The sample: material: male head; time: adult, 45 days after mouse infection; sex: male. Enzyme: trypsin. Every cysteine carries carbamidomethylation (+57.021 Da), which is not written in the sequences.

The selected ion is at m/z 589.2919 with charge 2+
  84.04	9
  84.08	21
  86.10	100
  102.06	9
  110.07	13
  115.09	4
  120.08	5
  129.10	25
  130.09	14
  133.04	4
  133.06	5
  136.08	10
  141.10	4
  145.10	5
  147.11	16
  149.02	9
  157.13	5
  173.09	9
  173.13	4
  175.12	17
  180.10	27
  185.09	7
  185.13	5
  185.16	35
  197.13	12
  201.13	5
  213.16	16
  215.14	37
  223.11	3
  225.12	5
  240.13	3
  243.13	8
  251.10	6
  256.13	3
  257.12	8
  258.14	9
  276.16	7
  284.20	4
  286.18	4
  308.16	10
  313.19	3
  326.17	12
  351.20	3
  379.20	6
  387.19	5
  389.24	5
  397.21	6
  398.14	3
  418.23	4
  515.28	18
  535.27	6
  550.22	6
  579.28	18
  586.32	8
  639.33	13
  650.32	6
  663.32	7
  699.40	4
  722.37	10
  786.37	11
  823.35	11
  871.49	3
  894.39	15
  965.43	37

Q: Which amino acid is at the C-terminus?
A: Arginine, i.e. R.

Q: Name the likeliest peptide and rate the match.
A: VIAACQTQMR, secure

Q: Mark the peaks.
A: 84.04 = immonium Q-NH3, 86.10 = immonium L/I, 133.04 = immonium C(cam), 175.12 = y1, 185.16 = a2, 213.16 = b2, 284.20 = b3, 535.27 = y4, 663.32 = y5, 823.35 = y6, 894.39 = y7, 965.43 = y8

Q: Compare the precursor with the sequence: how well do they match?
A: Calculated m/z 589.2945 implies an error of -4.3 ppm.